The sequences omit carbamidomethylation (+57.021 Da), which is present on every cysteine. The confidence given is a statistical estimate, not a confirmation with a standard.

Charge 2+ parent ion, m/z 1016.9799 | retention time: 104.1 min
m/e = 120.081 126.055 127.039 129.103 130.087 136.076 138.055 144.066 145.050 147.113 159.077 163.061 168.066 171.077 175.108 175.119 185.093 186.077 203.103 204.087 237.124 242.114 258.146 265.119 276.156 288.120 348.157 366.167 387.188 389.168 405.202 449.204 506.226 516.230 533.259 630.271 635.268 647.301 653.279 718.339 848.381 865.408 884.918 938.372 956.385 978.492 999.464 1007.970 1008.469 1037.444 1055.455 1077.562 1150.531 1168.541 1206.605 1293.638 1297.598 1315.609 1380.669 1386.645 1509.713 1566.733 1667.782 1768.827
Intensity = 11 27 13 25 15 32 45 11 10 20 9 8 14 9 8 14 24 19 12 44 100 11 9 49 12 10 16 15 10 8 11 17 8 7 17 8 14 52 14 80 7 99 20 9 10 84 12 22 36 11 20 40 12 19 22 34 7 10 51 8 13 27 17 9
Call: TYTTGESSEVLFANQEEK
Confidence: 99%
Mods: none | Elemental formula: C87H133N21O35 | Error: +8.8 ppm | Share of listed intensity explained: 84% | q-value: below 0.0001 | Protein: Protein BCCIP homolog (A0A8R2R614) | Protein's organism: Bombyx mori | Residues the ladder does not order: T1-Y2
Fragment annotation: y1 = 147.113 | y2 = 276.156 | y3 = 405.202 | y4 = 533.259 | y5 = 647.301 | y6 = 718.339 | y7 = 865.408 | y8 = 978.492 | y9 = 1077.562 | y10 = 1206.605 | y11 = 1293.638 | y12 = 1380.669 | y13 = 1509.713 | y14 = 1566.733 | y15 = 1667.782 | y16 = 1768.827 | y16(2+) = 884.918 | b2 = 265.119 | b3 = 366.167 | b6 = 653.279 | b9 = 956.385 | b10 = 1055.455 | b11 = 1168.541 | b12 = 1315.609 | b13 = 1386.645 | y1-H2O = 129.103 | y1-NH3 = 130.087 | y2-H2O = 258.146 | y3-H2O = 387.188 | y4-NH3 = 516.230 | y5-NH3 = 630.271 | y7-NH3 = 848.381 | b3-H2O = 348.157 | b4-H2O = 449.204 | b5-H2O = 506.226 | b6-H2O = 635.268 | b9-H2O = 938.372 | b10-H2O = 1037.444 | b11-H2O = 1150.531 | b12-H2O = 1297.598 | a2 = 237.124 | precursor-H2O(2+) = 1007.970 | precursor-NH3(2+) = 1008.469 | internal TG = 159.077 | internal TT-CO = 175.108 | internal TT-H2O = 185.093 | internal TT = 203.103 | internal TGE = 288.120 | internal TTGE = 389.168 | immonium F = 120.081 | immonium Y = 136.076

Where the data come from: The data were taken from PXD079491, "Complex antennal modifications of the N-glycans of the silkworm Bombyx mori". Organism of origin: Bombyx mori. Sample conditions: extract: HILIC glycopeptide enrichment, trypsin in-solution digest. The digest was prepared with trypsin. Mass spectrometer Q Exactive HF, fragmentation HCD.